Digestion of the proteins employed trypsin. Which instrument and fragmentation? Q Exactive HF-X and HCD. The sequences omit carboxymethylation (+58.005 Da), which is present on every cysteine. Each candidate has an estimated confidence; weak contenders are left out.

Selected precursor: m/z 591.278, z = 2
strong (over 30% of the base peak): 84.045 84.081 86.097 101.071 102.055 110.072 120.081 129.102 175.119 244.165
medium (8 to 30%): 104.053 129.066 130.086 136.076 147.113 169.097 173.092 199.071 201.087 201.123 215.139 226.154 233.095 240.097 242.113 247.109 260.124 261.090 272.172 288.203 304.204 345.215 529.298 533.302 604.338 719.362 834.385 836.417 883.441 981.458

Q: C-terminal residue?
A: R (arginine).

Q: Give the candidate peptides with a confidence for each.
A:
  AEFDDAGSTLR | 99%

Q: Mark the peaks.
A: y1 (175.119), y2 (288.203), y5 (533.302), y6 (604.338), y7 (719.362), y8 (834.385), y9 (981.458), b2 (201.087), a2 (173.092), E-H2O immonium (84.045), L/I immonium (86.097), E immonium (102.055), F immonium (120.081)

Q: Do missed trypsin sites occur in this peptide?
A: None.

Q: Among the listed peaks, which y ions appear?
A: y1, y2, y5, y6, y7, y8 and y9.

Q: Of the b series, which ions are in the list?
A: b2.